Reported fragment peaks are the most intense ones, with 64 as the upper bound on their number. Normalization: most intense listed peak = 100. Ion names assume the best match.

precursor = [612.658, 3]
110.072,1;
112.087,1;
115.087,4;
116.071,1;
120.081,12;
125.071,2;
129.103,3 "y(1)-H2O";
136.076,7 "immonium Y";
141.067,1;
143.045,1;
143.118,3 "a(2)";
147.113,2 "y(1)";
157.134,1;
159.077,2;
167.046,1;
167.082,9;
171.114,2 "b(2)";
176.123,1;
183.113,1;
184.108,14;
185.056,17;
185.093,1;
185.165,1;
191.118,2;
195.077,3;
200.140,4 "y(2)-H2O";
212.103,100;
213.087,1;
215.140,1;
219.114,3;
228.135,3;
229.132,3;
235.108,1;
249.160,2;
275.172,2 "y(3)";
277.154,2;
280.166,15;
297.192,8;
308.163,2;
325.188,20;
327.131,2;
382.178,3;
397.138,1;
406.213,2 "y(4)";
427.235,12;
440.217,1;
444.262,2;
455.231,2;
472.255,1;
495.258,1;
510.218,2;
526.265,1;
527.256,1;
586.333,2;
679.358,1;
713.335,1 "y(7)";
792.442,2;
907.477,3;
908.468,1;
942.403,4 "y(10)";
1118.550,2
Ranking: {"LGIEGLVVIGGDGSYMGAK": "fairly confident, 90%"}
PTMs: none | Molecular formula: C81H134N20O26S | Calculated mass: 1834.9499 Da | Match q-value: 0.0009 | Protein: ATP-dependent 6-phosphofructokinase (pfkA, O34529) | Species: Bacillus subtilis | Residues the ladder does not order: L1-G2, I3-I9, G10-D12, G13-Y15, G17-A18

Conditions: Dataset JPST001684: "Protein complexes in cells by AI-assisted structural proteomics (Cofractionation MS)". Organism(s): Bacillus subtilis subsp. subtilis str. 168. Experimental condition: strain: 168. The protease used was trypsin. The spectra were recorded on Q Exactive.